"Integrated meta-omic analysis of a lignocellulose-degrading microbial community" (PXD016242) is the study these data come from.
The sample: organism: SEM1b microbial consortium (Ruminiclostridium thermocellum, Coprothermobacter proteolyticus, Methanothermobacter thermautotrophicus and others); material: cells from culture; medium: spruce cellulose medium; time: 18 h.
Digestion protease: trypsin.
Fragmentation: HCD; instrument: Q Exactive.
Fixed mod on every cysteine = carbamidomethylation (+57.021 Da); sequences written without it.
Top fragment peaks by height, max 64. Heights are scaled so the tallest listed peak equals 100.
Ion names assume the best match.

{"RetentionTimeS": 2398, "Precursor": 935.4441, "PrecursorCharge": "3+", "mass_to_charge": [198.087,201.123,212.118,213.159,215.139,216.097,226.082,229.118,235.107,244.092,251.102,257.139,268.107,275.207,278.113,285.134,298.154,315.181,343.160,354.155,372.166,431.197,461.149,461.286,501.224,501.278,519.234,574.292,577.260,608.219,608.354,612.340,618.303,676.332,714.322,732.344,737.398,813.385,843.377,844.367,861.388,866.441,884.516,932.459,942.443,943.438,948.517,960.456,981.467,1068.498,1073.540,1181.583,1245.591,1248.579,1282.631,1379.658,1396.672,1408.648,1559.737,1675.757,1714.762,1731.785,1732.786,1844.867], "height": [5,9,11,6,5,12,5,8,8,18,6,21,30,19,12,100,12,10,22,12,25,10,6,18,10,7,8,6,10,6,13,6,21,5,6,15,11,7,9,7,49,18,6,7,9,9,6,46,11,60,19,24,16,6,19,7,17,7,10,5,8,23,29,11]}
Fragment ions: {"198.087": "int(NT-H2O)", "201.123": "int(LS)", "213.159": "int(VI)", "215.139": "int(TL)", "216.097": "int(NT)", "226.082": "int(NE-H2O)", "229.118": "int(EV)", "235.107": "int(SF)", "244.092": "int(NE)", "257.139": "a2", "275.207": "y2", "278.113": "int(YN)", "285.134": "b2", "315.181": "int(WK)", "343.160": "int(VNE)", "354.155": "b3-H2O", "372.166": "b3", "431.197": "b7^2+", "461.149": "int(SDEE)", "461.286": "y3", "501.224": "b4-H2O", "519.234": "b4", "608.354": "y4", "618.303": "b5", "732.344": "b6", "737.398": "y5", "843.377": "b7-H2O", "844.367": "b7-NH3", "861.388": "b7", "866.441": "y6", "932.459": "a8", "942.443": "b8-H2O", "943.438": "b8-NH3", "960.456": "b8", "981.467": "y7", "1068.498": "y8", "1073.540": "b9", "1181.583": "y9", "1245.591": "b11", "1282.631": "y10", "1379.658": "y11-NH3", "1396.672": "y11", "1408.648": "b12", "1559.737": "y12", "1714.762": "y14-NH3", "1731.785": "y14", "1732.786": "y14 M+1", "1844.867": "y15"}
Suggested sequence: FHSFVNEVIGDYNTLSDEEFWKK (0.99)
PTMs: none
Formula: C130H182N30O40
Calculated monoisotopic mass: 2803.3130 Da
Precursor mass error: -0.9 ppm
Share of listed intensity explained: 86%
Protein match: DUF1911 domain-containing protein (Cthe_1196, A3DEP9)
Species: Acetivibrio thermocellus
Precursor neutral mass: 2803.310 Da
Order taken from the database: F1-H2, G10-D11